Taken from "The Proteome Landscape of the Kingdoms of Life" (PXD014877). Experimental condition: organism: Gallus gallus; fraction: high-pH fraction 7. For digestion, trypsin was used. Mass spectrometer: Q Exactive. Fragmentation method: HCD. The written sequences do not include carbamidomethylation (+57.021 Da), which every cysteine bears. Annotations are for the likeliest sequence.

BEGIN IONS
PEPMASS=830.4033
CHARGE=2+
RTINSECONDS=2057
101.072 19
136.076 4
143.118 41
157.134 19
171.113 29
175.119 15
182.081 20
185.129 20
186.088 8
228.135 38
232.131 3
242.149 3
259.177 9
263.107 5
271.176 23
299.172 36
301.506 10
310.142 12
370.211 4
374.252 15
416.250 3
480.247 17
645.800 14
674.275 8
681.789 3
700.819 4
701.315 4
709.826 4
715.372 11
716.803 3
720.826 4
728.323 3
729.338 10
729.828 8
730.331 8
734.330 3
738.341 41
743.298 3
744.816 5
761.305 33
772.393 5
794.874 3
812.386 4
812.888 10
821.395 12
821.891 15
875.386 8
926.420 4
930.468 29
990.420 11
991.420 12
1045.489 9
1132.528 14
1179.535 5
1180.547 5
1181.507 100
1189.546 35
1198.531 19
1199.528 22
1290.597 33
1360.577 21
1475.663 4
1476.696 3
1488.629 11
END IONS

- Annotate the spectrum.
  101.072 -> immonium Q | 157.134 -> a2+ | 175.119 -> y1+ | 185.129 -> b2+ | 242.149 -> b3+ | 299.172 -> int. LGQ | 370.211 -> b4+ | 374.252 -> y3+ | 645.800 -> y13++ | 700.819 -> y14-H2O++ | 701.315 -> y14-NH3++ | 709.826 -> y14++ | 715.372 -> y6+ | 729.338 -> y15-H2O++ | 729.828 -> y15-NH3++ | 730.331 -> b8+ | 734.330 -> b16-H2O++ | 738.341 -> y15++ | 772.393 -> y7+ | 794.874 -> y16++ | 812.386 -> y8-NH3+ | 821.395 -> p-H2O++ | 821.891 -> p-NH3++ | 930.468 -> y9+ | 1045.489 -> y10+ | 1132.528 -> y11+ | 1189.546 -> y12+ | 1290.597 -> y13+ | 1475.663 -> y15+

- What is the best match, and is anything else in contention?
  ALGQTGSDTGGPEDAKR (confidence 99%)